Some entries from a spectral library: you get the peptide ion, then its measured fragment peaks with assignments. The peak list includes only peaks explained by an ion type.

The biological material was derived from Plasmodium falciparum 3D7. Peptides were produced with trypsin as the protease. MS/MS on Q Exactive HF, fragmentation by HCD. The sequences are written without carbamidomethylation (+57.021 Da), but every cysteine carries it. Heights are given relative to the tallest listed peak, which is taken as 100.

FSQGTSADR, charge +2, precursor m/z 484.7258
- [74.061, 6] (imm T)
- [84.045, 20] (imm Q-NH3)
- [101.072, 33] (imm Q)
- [112.087, 5] (imm R-NH3)
- [120.081, 100] (imm F)
- [158.093, 8] (y1-NH3)
- [175.119, 51] (y1)
- [207.113, 19] (a2)
- [216.099, 7] (y4-NH3(2+))
- [235.107, 5] (b2)
- [290.148, 5] (y2)
- [345.154, 7] (b3-H2O)
- [358.669, 12] (y7-H2O(2+))
- [361.181, 5] (y3)
- [448.217, 17] (y4)
- [549.262, 6] (y5)
- [588.272, 8] (y6-H2O)
- [606.284, 46] (y6)
- [717.321, 10] (y7-NH3)
- [734.339, 11] (y7)
- [821.379, 20] (y8)
ID confidence: very high, 99%